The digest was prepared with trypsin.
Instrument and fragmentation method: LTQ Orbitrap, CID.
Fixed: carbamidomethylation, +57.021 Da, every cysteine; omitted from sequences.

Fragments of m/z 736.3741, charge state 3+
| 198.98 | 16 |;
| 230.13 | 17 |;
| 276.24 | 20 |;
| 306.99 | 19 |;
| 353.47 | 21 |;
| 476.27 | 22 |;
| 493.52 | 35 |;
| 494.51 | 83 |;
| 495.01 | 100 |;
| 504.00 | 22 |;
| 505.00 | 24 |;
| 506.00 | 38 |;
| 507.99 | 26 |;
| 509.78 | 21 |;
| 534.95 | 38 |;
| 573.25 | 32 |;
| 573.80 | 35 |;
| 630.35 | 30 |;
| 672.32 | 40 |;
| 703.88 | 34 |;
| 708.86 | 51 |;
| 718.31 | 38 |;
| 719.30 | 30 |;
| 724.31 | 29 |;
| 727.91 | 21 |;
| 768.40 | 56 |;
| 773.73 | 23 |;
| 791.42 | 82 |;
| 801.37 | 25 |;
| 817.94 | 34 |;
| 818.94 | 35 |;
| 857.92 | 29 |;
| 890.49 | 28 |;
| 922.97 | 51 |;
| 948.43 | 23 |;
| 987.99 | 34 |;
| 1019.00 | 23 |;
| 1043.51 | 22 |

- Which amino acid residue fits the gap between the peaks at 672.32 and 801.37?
  They sit 129.05 apart, and that matches glutamate (E) (residue mass 129.04).

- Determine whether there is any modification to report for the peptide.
  Modifications to report: none.

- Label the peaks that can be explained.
  y4 = 476.27, y7 +DSL = 791.42, y8 +V = 890.49, y9(2+) +Q = 509.78, y10(2+) +Q = 573.80, y11(2+) +L = 630.35, y12(2+) +F = 703.88, y13(2+) +E = 768.40, y14(2+) +V = 817.94, y18(2+) = 1019.00, b6 = 573.25, b7 +V = 672.32, b8 +E = 801.37, b9 +F = 948.43, y4-NH3(2+) = 230.13, b10-H2O = 1043.51

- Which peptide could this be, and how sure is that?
  GLTDGEVEFLQQVDSLLESK (very high, 99%)

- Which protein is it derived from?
  Glutaryl-CoA dehydrogenase (EIH03_05725, A0AB37XU80), residues 23 to 42; it is shared, with other genes numbering 12.

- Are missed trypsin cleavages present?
  There are none.

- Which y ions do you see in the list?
  y4, y7, y8, y9, y10, y11, y12, y13, y14 and y18.

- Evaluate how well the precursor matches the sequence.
  Compared with the calculated m/z (736.3741), the error amounts to 0.0 ppm.